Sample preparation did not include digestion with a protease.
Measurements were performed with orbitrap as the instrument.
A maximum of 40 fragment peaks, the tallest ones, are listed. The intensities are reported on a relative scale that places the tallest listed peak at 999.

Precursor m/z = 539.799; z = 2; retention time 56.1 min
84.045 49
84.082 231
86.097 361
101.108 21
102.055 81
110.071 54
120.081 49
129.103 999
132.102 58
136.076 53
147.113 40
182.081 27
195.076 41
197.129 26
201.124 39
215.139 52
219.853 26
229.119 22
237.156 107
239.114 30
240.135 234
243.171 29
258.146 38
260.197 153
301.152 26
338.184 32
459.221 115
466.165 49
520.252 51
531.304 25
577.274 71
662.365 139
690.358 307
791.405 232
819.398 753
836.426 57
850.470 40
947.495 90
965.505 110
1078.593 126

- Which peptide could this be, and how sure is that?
    SRFEGLEKI (confidence 0.99)

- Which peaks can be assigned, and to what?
  84.045 [imm(E-H2O)] | 84.082 [imm(K-NH3)] | 86.097 [imm(L/I)] | 101.108 [imm(K)] | 102.055 [imm(E)] | 120.081 [imm(F)] | 132.102 [y1] | 243.171 [y2-NH3] | 260.197 [y2] | 520.252 [b4] | 577.274 [b5] | 662.365 [a6] | 690.358 [b6] | 791.405 [a7] | 819.398 [b7] | 947.495 [b8] | 1078.593 [precursor]

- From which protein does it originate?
  Glutathione S-transferase Mu 4 (GSTM4, Q03013), residues 186 to 194 (not unique: other genes encoding it, 2).